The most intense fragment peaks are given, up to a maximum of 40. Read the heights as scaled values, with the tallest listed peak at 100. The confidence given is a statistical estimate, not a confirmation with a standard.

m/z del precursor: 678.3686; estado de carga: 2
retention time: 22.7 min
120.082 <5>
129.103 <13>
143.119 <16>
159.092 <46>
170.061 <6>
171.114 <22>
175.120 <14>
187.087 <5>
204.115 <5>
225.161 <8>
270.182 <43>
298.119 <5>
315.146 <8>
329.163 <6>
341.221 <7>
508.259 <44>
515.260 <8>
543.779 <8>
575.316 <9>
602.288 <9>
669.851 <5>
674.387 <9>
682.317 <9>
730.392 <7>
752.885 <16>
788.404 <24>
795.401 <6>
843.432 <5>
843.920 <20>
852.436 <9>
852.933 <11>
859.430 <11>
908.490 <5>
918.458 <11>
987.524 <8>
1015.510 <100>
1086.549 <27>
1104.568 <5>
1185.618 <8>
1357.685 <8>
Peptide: GIVAPEDVAEVTR
ID confidence: secure, 99%
PTMs: none; Chemical formula: C58H98N16O21; Calculated mass: 1354.7092 Da; Intensity explained: 55%; Backbone bonds with an ion: 7 of 12; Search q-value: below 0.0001; From protein: Selenide, water dikinase (selD, A0A8S0VYD3); Position in protein: 151-163; Neutral mass: 1354.723 Da
Interpreted peaks:
  1015.510 y9+
  508.259 y9++
  270.182 b3+
  1086.549 y10+
  171.114 b2+
  143.119 a2+
  175.120 y1+
  918.458 y8+
  575.316 y5+
  674.387 y6+
  1185.618 y11+
  543.779 y10++
  341.221 b4+
  669.851 prec-NH3++
Probably mixed in: AAWQAFPSWKEKSPQDR, 3+, precursor 678.01. Ions: b3+ 329.163, y4+ 515.260, y5+ 602.288, y6+ 730.392, y7+ 859.430, y8+ 987.524, y11+ 1357.685

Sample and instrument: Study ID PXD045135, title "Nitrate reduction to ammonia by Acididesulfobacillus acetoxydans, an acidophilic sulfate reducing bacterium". Derived from Acididesulfobacillus acetoxydans. The protease used was trypsin. Instrument and fragmentation method: Orbitrap Exploris 480, HCD.